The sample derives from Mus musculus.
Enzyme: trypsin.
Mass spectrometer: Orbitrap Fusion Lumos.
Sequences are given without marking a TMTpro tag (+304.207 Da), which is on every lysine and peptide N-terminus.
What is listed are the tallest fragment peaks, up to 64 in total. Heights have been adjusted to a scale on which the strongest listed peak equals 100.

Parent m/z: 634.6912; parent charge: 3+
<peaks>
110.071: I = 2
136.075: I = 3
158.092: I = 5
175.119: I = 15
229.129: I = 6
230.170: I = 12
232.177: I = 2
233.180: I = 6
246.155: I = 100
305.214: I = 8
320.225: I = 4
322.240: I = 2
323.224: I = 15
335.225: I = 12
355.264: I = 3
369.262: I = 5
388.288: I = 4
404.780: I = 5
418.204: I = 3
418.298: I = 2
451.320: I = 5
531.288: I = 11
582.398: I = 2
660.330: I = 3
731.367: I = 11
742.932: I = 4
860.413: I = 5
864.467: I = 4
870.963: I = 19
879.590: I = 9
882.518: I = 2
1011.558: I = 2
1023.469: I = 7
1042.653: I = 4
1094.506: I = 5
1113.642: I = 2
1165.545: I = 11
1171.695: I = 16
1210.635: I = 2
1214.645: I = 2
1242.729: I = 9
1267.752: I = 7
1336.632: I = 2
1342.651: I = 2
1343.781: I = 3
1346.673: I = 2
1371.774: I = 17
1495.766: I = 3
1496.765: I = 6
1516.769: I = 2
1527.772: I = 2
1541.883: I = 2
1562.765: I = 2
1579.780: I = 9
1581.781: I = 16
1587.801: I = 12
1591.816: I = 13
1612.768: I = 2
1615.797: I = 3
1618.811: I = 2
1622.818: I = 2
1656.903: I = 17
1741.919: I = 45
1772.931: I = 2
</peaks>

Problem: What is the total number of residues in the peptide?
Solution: 12 residues in total.

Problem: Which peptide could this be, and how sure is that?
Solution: KAAYEAELGDAR
Estimated confidence: firm
Other possibilities: -

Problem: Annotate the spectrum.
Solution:
| m/z | ion |
|---|---|
| 136.075 | Y immonium |
| 158.092 | y1-NH3 |
| 175.119 | y1 |
| 229.129 | y2-NH3 |
| 246.155 | y2 |
| 305.214 | intact tag |
| 369.262 | b1++ |
| 404.780 | b2++ |
| 418.204 | y4 |
| 531.288 | y5 |
| 660.330 | y6 |
| 731.367 | y7 |
| 742.932 | b8++ |
| 860.413 | y8 |
| 864.467 | b11++ |
| 879.590 | b3 |
| 1023.469 | y9 |
| 1042.653 | b4 |
| 1094.506 | y10 |
| 1165.545 | y11 |
| 1171.695 | b5 |
| 1242.729 | b6 |
| 1343.781 | a7 |
| 1371.774 | b7 |
| 1541.883 | b9 |
| 1656.903 | b10 |

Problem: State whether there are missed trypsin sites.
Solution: Missed cleavages: 1; C-terminal to K1.

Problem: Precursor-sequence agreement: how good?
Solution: The theoretical value, m/z 634.6907, yields a relative error of +0.7 ppm.